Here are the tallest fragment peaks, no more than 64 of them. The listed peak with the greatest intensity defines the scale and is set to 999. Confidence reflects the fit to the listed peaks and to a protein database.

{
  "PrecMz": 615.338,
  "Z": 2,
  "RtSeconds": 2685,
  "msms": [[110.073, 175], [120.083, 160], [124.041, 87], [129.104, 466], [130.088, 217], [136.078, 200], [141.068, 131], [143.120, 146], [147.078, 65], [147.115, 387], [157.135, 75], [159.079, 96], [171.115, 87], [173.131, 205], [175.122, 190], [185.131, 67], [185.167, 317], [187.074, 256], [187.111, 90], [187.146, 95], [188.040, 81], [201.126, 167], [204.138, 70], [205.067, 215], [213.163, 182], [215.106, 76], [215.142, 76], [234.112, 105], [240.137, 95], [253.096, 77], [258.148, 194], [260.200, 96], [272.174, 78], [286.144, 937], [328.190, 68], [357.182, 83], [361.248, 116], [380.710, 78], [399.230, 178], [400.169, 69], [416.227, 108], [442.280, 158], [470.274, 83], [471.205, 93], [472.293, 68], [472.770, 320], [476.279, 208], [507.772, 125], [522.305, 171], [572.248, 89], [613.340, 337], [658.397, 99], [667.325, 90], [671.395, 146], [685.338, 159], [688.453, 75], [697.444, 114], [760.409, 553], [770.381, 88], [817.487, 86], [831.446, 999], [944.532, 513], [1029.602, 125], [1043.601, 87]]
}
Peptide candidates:
* ADVLAFHDTLK (0.99)
Modified residues: none; Elemental formula: C56H88N14O17; Share of listed intensity explained: 69%; Bonds covered: 9 of 10; Neutral mass: 1228.661 Da
Interpreted peaks: 110.07 -> immonium H; 120.08 -> immonium F; 129.10 -> y(1)-H2O; 130.09 -> y(1)-NH3; 147.12 -> y(1); 157.14 -> internal LA-CO; 159.08 -> a(2); 185.13 -> internal LA; 185.17 -> internal VL-CO; 187.07 -> b(2); 187.11 -> internal DV-CO; 187.15 -> internal TL-CO; 213.16 -> internal VL; 215.11 -> internal DV; 215.14 -> internal TL; 253.10 -> internal HD; 258.15 -> a(3); 260.20 -> y(2); 286.14 -> b(3); 328.19 -> internal DVL; 361.25 -> y(3); 380.71 -> y(6)(2+); 399.23 -> b(4); 400.17 -> internal FHD; 416.23 -> y(7)(2+); 471.21 -> internal AFHD; 472.77 -> y(8)(2+); 476.28 -> y(4); 522.31 -> y(9)(2+); 613.34 -> y(5); 760.41 -> y(6); 831.45 -> y(7); 944.53 -> y(8); 1043.60 -> y(9)

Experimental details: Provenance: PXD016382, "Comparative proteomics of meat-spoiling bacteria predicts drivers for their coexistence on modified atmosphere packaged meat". Sample details: material: bacterial cells; medium: meat simulation medium; time: exponential growth phase. Protease used: trypsin. Data were collected with HCD fragmentation on Q Exactive HF-X.